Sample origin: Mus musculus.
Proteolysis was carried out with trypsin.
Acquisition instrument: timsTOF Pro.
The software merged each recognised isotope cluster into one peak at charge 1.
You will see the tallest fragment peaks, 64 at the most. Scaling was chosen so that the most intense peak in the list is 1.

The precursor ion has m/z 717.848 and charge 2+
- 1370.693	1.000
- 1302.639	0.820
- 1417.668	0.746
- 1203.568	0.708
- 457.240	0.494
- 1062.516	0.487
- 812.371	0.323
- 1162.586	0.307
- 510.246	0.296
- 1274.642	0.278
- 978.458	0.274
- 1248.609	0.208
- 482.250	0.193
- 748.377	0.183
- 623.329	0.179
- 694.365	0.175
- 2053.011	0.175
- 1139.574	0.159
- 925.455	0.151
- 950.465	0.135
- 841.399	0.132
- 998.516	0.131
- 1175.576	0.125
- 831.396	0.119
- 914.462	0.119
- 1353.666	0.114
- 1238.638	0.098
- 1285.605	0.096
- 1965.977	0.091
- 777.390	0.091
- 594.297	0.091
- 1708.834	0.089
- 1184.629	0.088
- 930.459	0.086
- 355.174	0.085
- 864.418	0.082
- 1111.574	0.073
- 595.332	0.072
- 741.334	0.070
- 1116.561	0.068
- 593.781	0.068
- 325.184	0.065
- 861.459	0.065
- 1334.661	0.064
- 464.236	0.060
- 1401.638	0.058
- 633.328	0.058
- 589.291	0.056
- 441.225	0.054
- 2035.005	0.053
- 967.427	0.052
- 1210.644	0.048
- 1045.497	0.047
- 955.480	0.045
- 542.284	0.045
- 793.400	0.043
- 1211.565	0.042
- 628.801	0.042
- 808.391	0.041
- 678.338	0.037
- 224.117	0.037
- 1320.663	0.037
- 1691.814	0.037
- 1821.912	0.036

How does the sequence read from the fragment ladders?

Taking the precursor at m/z 717.848 with its charge of 2+, we get a neutral mass of 1433.681 Da.

y ladder, read from the C-terminal end, beginning with water plus a proton (19.018):
y? 457.240: +438.222 = a gap, left open
y? 594.297: +137.057 = H
y? 741.334: +147.037 = M(+15.99)
y? 812.371: +71.037 = A
y? 925.455: +113.084 = L/I
y? 1062.516: +137.061 = H
y? 1248.609: +186.093 = possibly W, or S + V (order not shown)
MH+ exceeds the last y ion by 186.08, corresponding to W

Stepping through the b ions from the N-terminus, beginning from a proton (1.007):
b? 510.246: +509.239 = a gap, left open
b? 623.329: +113.083 = L/I
b? 694.365: +71.036 = A
b? 841.399: +147.034 = M(+15.99)
b? 978.458: +137.059 = H
b? 1203.568: +225.110 = possibly P + Q (order not shown)
b? 1302.639: +99.071 = V
From: last b ion; to: whole peptide (MH+ - H2O); difference: 114.04 = N

Together the steps give W{186.093}HLAM[Oxidation]H{225.110}VN, with each open stretch written as its mass. L is written for L/I.

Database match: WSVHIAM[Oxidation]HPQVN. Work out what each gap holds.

SV accounts for the 186.093 gap (calc. 186.100).
PQ accounts for the 225.110 gap (calc. 225.111).
The peptide's calculated mass is 1433.687 Da.

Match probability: 0.99
Annotated peaks: PQV internal 325.184 | b3-H2O 355.174 | y4 457.240 | a4 482.250 | b4 510.246 | b10-NH3²⁺ 593.781 | y5 594.297 | a5 595.332 | b5 623.329 | b6 694.365 | y6 741.334 | y7-CH4SO 748.377 | y7 812.371 | b7 841.399 | y8-CH4SO 861.459 | b8-CH4SO 914.462 | y8 925.455 | a8 950.465 | b8 978.458 | y9-CH4SO 998.516 | y9 1062.516 | b10-CH4SO 1139.574 | a10 1175.576 | b10 1203.568 | b11-CH4SO 1238.638 | y11 1248.609 | a11 1274.642 | b11-NH3 1285.605 | b11 1302.639